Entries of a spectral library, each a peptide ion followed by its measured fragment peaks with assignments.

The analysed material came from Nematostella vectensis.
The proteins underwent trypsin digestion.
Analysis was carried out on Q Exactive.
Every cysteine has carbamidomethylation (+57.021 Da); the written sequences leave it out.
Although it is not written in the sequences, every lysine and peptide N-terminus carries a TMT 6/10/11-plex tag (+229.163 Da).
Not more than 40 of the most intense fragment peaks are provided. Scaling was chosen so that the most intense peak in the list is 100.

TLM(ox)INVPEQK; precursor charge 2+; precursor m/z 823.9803
[110.071:7]
[120.081:3]
[140.046:8]
[159.091:3]
[175.118:5]
[176.159:10]
[188.159:6]
[230.169:41] cleaved tag
[248.180:4]
[303.222:4] a1
[329.237:4]
[331.216:14] b1
[376.274:17] y1
[400.275:6]
[416.306:4] a2
[444.301:10] b2
[504.332:9] y2
[527.338:10] b3-CH4SO
[573.298:4]
[586.410:5]
[591.335:4] b3
[640.422:6] b4-CH4SO
[730.427:47] y4
[754.462:17] b5-CH4SO
[763.949:3]
[782.973:3]
[783.465:7]
[803.431:3]
[818.459:8] b5
[829.495:7] y5
[853.531:14] b6-CH4SO
[917.529:6] b6
[943.538:8] y6
[1056.625:5] y7
[1139.659:6] y8-CH4SO
[1252.740:3] y9-CH4SO
[1424.832:4]
[1425.823:15]
[1489.836:5]
[1582.950:100]
Confidence: firm, 99%